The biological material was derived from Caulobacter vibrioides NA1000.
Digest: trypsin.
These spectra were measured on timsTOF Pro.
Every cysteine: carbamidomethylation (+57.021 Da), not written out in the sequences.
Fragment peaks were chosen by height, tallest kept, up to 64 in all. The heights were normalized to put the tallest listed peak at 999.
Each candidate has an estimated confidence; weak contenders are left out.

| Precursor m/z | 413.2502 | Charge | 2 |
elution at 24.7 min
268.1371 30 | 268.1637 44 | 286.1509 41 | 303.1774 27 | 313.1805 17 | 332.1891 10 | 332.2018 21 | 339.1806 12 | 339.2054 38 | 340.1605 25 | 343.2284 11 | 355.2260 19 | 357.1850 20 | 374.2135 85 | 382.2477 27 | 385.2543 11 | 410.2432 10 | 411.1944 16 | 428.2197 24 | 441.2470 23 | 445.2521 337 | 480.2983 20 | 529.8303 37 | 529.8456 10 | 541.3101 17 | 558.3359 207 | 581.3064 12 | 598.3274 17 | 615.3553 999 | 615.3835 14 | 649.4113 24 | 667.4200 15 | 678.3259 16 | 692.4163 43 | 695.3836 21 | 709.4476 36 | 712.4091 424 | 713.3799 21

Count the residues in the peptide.
It contains 8 residues.

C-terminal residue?
Arginine (R)

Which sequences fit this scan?
LPGLAAQR (confidence 99%)

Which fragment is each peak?
268.1637: b3+, 286.1509: y2-NH3+, 303.1774: y2+, 357.1850: y3-NH3+, 374.2135: y3+, 428.2197: y4-NH3+, 445.2521: y4+, 541.3101: y5-NH3+, 558.3359: y5+, 598.3274: y6-NH3+, 615.3553: y6+, 695.3836: y7-NH3+, 712.4091: y7+

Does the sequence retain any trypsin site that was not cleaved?
Missed cleavages: none.